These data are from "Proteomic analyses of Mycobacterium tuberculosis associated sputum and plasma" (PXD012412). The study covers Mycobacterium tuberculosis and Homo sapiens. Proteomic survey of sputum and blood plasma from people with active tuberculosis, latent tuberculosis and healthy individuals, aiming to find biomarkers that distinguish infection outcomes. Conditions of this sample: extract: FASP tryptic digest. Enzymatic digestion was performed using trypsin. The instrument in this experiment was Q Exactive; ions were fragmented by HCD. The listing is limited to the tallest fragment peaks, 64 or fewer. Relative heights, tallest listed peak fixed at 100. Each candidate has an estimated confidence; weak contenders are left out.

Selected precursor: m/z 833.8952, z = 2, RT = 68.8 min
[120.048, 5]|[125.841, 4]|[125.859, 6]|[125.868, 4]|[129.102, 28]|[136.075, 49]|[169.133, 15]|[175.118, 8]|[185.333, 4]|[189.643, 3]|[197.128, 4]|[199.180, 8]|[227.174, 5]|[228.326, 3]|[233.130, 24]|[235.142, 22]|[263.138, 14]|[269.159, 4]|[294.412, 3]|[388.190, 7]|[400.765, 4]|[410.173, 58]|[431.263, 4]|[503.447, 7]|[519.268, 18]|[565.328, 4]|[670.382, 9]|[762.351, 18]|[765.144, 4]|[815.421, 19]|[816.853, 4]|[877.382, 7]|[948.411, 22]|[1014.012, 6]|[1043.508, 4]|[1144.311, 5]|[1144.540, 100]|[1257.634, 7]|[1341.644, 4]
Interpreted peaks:
* 175.12 = y1
* 519.27 = y4
* 762.35 = y6
* 877.38 = y7
* 948.41 = y8
* 1144.54 = y10
* 1257.63 = y11
* 263.14 = b2
* 410.17 = b3
* 235.14 = a2
* 169.13 = internal-PV-CO
* 197.13 = internal-PV
* 136.08 = imm Y
Plausible peptides:
- YVM(+15.99)LPVADQDQCIR, 99%
Modifications: oxidation on M3 | Molecular formula: C71H115N19O23S2 | Calculated monoisotopic mass: 1665.7855 Da | Intensity explained: 65% | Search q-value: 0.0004 | Protein match: Haptoglobin (HP, P00738) | Residues: 298-311 | Precursor neutral mass: 1665.776 Da | Residues the ladder does not order: Y1-V2, P5-V6, Q9-D10, Q11-I13